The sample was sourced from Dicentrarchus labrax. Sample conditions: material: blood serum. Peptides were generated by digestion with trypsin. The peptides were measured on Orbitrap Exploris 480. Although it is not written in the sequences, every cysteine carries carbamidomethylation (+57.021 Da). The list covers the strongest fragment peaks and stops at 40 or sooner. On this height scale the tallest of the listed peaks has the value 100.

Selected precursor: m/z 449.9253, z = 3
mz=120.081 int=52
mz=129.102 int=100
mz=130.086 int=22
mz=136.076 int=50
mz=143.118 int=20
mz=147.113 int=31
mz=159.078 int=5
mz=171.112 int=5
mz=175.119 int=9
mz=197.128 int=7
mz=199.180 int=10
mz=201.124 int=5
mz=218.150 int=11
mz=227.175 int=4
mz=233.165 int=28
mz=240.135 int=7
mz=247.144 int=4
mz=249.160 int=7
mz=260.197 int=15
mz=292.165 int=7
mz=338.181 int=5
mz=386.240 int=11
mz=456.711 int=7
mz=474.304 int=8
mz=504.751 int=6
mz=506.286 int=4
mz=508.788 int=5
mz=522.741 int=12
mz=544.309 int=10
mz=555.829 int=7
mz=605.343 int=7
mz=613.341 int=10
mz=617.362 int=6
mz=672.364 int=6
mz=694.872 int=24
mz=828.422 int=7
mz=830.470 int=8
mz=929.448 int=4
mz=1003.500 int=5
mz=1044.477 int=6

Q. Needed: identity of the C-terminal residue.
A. Lysine (K)

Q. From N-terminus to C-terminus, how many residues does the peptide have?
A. Residue count: 12.

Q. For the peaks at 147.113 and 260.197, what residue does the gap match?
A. Here the gap is 113.084, a match for leucine or isoleucine (L/I) with its residue mass of 113.084.

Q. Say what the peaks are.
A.
y1 +K 147.113
y2 +L 260.197
y5 +KND 617.362
y7 +NV 830.470
y9 2+ +SV 508.788
y10 2+ +A 544.309
y1-H2O 129.102
y1-NH3 130.086
a2 233.165
immonium F 120.081

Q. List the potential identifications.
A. FIASVNVKNDLK
Certainty: confident, 99%